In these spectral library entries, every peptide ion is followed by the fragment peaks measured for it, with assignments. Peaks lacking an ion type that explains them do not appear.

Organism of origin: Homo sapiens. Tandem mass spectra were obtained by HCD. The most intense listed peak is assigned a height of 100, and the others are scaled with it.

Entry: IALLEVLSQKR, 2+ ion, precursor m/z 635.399
157.133,31% <a(2)>
175.119,22% <y(1)>
185.128,68% <b(2)>
199.180,16% <LL-28 internal>
227.175,18% <LL internal>
298.212,54% <b(3)>
303.214,6% <y(2)>
342.202,6% <LEV internal>
356.217,13% <LLE internal>
365.733,5% <y(6)^2+>
383.302,7% <a(4)>
411.297,6% <b(4)>
421.248,5% <y(7)-18^2+>
427.255,14% <ALLE internal>
431.273,4% <y(3)>
455.286,6% <LLEV internal>
486.795,15% <y(8)^2+>
518.303,38% <y(4)>
543.336,9% <y(9)^2+>
578.857,6% <y(10)^2+>
631.388,59% <y(5)>
730.456,63% <y(6)>
841.487,6% <y(7)-18>
859.498,100% <y(7)>
972.582,57% <y(8)>
1085.665,26% <y(9)>
1156.704,13% <y(10)>
Match confidence: firm, 99%

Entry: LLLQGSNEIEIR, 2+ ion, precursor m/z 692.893
101.071,11% <imm Q>
102.055,10% <imm E>
175.119,29% <y(1)>
199.181,87% <a(2)>
227.175,85% <b(2)>
242.150,19% <LQ internal>
288.203,28% <y(2)>
340.260,7% <b(3)>
417.246,13% <y(3)>
514.263,18% <y(9)-18^2+>
530.331,13% <y(4)>
659.374,7% <y(5)>
773.413,10% <y(6)>
860.446,16% <y(7)>
917.469,100% <y(8)>
1027.512,7% <y(9)-18>
1028.503,26% <y(9)-17>
1045.527,47% <y(9)>
1158.611,33% <y(10)>
Match confidence: firm, 99%

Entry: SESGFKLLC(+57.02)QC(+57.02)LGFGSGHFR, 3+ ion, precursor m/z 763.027
175.119,19% <y(1)>
189.087,35% <a(2)>
217.082,31% <b(2)>
246.127,10% <LC(+57.02)-28 internal>
274.122,7% <LC(+57.02) internal>
289.096,11% <C(+57.02)Q internal>
322.188,7% <y(2)>
404.196,6% <y(7)^2+>
516.265,8% <y(4)>
603.299,11% <y(5)>
660.321,43% <y(6)>
731.374,6% <b(7)-18>
749.382,9% <b(7)>
807.390,25% <y(7)>
847.385,8% <y(8)-17>
862.468,14% <b(8)>
864.411,100% <y(8)>
977.495,32% <y(9)>
1022.494,8% <b(9)>
1137.523,19% <y(10)>
1150.553,5% <b(10)>
1265.590,6% <y(11)>
1425.617,8% <y(12)>
Match confidence: firm, 99%